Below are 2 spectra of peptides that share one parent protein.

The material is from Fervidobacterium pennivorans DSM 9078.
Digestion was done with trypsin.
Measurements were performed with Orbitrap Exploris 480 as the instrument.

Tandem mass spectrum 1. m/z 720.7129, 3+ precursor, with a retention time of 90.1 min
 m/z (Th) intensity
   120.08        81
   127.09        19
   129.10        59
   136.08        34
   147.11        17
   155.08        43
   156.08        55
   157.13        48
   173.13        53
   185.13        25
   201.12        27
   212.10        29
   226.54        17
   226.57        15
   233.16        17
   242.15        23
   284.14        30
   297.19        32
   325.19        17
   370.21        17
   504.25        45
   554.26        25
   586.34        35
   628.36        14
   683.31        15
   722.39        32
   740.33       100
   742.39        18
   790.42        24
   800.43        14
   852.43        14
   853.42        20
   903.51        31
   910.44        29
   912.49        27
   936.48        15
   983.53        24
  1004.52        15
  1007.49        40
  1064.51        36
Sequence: AIGAGLAMGIGAIGPGIGEGNVGAH
Conf.: firm, 99%
Interpreted peaks: 156.08 (y(1) +H) | 284.14 (y(3) +GA) | 683.31 (y(7)) | 740.33 (y(8) +G) | 853.42 (y(9) +I) | 910.44 (y(10) +G) | 1007.49 (y(11) +P) | 504.25 (y(11)^2) | 1064.51 (y(12) +G) | 185.13 (b(2) +AI) | 242.15 (b(3) +G) | 370.21 (b(5) +AG) | 742.39 (b(9)) | 912.49 (b(11) +IG) | 983.53 (b(12) +A) | 157.13 (a(2)) | 127.09 (GP-CO internal) | 155.08 (GP internal) | 212.10 (GPG internal) | 325.19 (IGPG internal)

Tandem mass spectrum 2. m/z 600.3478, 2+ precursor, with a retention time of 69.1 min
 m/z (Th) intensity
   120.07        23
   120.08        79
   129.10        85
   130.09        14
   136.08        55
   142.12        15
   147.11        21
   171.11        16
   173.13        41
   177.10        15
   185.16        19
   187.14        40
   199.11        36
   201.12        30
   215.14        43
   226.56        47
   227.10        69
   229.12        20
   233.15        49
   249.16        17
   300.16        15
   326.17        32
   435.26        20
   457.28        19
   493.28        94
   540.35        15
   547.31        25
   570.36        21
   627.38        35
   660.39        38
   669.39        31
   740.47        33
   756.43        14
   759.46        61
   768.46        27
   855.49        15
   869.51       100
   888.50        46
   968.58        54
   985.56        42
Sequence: LTPEVISELAK
Conf.: firm, 99%
Interpreted peaks: 147.11 (y(1) +K) | 547.31 (y(5)) | 660.39 (y(6) +I) | 759.46 (y(7) +V) | 888.50 (y(8) +E) | 985.56 (y(9) +P) | 493.28 (y(9)^2) | 215.14 (b(2) +LT) | 129.10 (y(1)-H2O) | 130.09 (y(1)-NH3) | 201.12 (y(2)-NH3) | 187.14 (a(2)) | 326.17 (PEV internal)

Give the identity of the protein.
ATP synthase subunit c (atpE, H9UB90).

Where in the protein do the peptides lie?
LTPEVISELAK (4-14), AIGAGLAMGIGAIGPGIGEGNVGAH (22-46).

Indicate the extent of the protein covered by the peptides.
36 of 90 residues covered (40%).